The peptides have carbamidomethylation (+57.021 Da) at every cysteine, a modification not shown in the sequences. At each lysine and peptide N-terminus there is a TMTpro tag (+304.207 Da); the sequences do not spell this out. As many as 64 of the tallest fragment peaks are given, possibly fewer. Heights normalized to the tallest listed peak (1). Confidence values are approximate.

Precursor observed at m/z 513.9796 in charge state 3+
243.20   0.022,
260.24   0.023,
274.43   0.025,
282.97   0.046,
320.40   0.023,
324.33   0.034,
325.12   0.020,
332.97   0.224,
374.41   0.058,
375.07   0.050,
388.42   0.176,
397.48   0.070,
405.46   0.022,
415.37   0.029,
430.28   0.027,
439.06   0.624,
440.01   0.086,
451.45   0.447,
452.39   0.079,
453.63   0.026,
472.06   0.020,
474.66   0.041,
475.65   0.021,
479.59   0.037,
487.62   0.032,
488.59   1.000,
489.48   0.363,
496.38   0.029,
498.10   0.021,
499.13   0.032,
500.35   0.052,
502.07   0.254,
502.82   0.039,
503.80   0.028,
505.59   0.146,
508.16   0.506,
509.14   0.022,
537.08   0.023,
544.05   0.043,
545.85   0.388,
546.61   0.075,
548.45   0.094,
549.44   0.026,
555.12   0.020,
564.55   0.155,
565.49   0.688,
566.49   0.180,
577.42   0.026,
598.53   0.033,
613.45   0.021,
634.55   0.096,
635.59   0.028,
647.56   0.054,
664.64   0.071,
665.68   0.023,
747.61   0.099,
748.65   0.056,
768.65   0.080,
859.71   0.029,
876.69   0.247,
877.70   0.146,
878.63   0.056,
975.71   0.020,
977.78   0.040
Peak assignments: y1 at 451.45; y2 at 565.49; y3 at 664.64; y3 2+ at 332.97; y4 2+ at 397.48; b3 at 634.55; b4 at 747.61; b4 2+ at 374.41; b5 at 876.69; b5 2+ at 439.06; b6 at 975.71; b6 2+ at 488.59; y2-NH3 at 548.45; y3-NH3 at 647.56; y4-H2O 2+ at 388.42; prec-H2O 3+ at 508.16; y1 iso1 at 452.39; y2-NH3 iso1 at 549.44; y2 iso1 at 566.49; b3 iso1 at 635.59; y3 iso1 at 665.68; b4 iso1 at 748.65; b5 iso1 at 877.70
Assignment: SELLEVNK
Estimated probability: 0.95
Modifications: only the fixed ones
Calculated mass: 1538.9165 Da
Precursor mass error: +0.3 ppm
Share of listed intensity explained: 66%
Bond coverage: 5 of 7
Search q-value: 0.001
Protein: TNFAIP3-interacting protein 1 (TNIP1, Q15025)
Precursor neutral mass: 1538.917 Da
Residues whose order the peaks leave open: S1-L3

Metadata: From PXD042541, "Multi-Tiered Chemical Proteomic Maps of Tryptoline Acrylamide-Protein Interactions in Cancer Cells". Sample species: Homo sapiens. Human cancer cells treated with alkynylated stereoprobes; labelled proteins enriched and analysed by multiplexed chemoproteomic LC-MS/MS on Orbitrap Fusion/Eclipse. Conditions of this sample: strain: Ramos; material: cells. The proteins had been digested by trypsin. Frag. method: CID. Fragment masses are of low resolution, good to about 0.5 m/z.